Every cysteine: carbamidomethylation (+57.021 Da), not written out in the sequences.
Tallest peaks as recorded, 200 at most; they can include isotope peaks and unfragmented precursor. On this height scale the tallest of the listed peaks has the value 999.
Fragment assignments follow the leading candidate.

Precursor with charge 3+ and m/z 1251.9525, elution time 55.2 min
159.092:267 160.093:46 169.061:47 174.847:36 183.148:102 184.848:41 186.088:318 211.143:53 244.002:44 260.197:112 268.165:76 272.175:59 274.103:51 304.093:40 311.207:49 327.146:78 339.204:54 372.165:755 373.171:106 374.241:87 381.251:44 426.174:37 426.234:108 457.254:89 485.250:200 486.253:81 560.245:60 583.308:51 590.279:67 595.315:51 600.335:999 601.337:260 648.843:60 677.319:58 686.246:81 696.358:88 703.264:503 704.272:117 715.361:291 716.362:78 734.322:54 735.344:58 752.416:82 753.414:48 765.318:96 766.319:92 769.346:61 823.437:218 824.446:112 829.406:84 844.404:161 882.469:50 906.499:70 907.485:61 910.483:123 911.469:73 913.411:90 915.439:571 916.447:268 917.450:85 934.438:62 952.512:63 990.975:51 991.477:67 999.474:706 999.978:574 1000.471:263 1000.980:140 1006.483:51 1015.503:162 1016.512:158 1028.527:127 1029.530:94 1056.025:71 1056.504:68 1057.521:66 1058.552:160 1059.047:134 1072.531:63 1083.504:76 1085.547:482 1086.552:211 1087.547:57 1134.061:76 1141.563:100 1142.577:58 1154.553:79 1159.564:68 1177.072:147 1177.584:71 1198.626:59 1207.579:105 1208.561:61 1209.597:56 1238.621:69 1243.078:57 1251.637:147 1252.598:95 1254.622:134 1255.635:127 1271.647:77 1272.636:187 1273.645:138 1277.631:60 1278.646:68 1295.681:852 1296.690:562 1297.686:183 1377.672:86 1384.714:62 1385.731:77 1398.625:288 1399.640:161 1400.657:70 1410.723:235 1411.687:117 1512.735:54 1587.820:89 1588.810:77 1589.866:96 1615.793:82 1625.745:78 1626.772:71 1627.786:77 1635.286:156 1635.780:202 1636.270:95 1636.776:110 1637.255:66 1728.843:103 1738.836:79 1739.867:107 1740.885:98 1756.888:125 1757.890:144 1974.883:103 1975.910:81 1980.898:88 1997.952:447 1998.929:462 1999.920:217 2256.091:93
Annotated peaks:
  159.092 W immonium
  160.093 W immonium 13C
  169.061 b2-NH3
  183.148 int(LP-CO)
  186.088 b2
  211.143 int(LP)
  260.197 y2
  268.165 int(LPG)
  339.204 int(PGLA)
  372.165 b3
  373.171 int(LDGS)
  374.241 y3
  381.251 int(LPGL)
  426.234 int(PGLAS)
  457.254 a4
  485.250 b4
  486.253 b4 13C
  583.308 y5-NH3
  590.279 int(PTYLD)
  600.335 y5
  601.337 y5 13C
  715.361 y6
  716.362 y6 13C
  752.416 b7
  753.414 b7 13C
  823.437 b8
  824.446 b8 13C
  844.404 y7
  910.483 b9
  915.439 y8
  916.447 y8 13C
  917.450 y8 13C2
  990.975 y19-NH3++
  991.477 y19-NH3++ 13C
  999.474 y19++
  999.978 y19++ 13C
  1000.471 y19++ 13C2
  1000.980 y19++ 13C3
  1028.527 y9
  1029.530 y9 13C
  1056.025 y20++
  1085.547 y10
  1086.552 y10 13C
  1087.547 y10 13C2
  1198.626 y11
  1254.622 b12-NH3
  1255.635 b12-NH3 13C
  1271.647 b12
  1278.646 y12-NH3
  1295.681 y12
  1296.690 y12 13C
  1297.686 y12 13C2
  1384.714 b13
  1410.723 y13
  1626.772 b16-NH3
  1627.786 b16-NH3 13C
  1635.286 y32++
  1635.780 y32++ 13C
  1636.270 y32++ 13C2
  1636.776 y32++ 13C3
  1728.843 y16
  1739.867 b17-NH3
  1740.885 b17-NH3 13C
  1756.888 b17
  1757.890 b17 13C
  1980.898 y19-NH3
  1997.952 y19
Candidates:
- GQWLPGLASPTYLDGSLPGDNGFDPLGLAEDPENLK, 0.99
Molecular formula: C169H253N41O56
Monoisotopic mass: 3752.8210 Da
Precursor error: +3.9 ppm
Explained intensity: 64%
Backbone bonds with an ion: 22 of 35
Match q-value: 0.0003
Precursor neutral mass: 3752.836 Da
Order not shown by the fragments: G1-Q2, P5-L7, P10-Y12, D14-S16, P18-D20, N21-F23, P32-E33, L35-K36

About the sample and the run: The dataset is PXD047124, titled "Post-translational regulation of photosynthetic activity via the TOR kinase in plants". Sample: Nicotiana benthamiana. Experimental condition: material: leaf; treatment: biotin labelling; time: 2 h; extract: streptavidin enrichment of biotinylated proteins. enzyme=trypsin. Instrument = Q Exactive; fragmentation = HCD.